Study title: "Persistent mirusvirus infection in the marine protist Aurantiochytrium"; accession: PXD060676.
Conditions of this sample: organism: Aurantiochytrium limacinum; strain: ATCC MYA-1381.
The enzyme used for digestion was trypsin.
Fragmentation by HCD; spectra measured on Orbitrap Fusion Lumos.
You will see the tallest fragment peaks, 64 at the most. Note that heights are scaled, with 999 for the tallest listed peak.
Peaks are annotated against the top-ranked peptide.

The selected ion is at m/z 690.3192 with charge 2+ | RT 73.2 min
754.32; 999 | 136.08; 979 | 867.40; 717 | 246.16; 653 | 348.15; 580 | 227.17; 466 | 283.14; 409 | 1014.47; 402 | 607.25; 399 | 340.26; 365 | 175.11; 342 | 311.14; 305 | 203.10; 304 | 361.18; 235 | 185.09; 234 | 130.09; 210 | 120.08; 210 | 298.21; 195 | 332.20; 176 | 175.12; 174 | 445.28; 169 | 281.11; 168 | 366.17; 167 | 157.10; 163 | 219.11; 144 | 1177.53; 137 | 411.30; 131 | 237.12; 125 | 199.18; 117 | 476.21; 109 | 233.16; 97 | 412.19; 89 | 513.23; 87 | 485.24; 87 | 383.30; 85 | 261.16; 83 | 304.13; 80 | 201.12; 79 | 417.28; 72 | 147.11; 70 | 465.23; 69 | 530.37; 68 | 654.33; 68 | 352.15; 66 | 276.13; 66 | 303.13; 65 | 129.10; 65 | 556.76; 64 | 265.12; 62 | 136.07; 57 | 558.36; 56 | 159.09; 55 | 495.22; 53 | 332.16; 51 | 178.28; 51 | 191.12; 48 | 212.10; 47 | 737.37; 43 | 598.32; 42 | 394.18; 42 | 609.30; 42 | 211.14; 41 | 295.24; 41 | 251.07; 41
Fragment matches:
mz,ion
265.12,y2
513.23,y4
1177.53,y9
203.10,b2
366.17,b3
867.40,b7
1014.47,b8
201.12,y2-CH4SO
495.22,y4-H2O
185.09,b2-H2O
348.15,b3-H2O
175.11,a2
120.08,immonium F
136.08,immonium Y
Top hit: TTYERESFTVM[+15.9949]
Posterior probability: 65%
Other contenders: something else, 35%
Observed mass: 1378.624 Da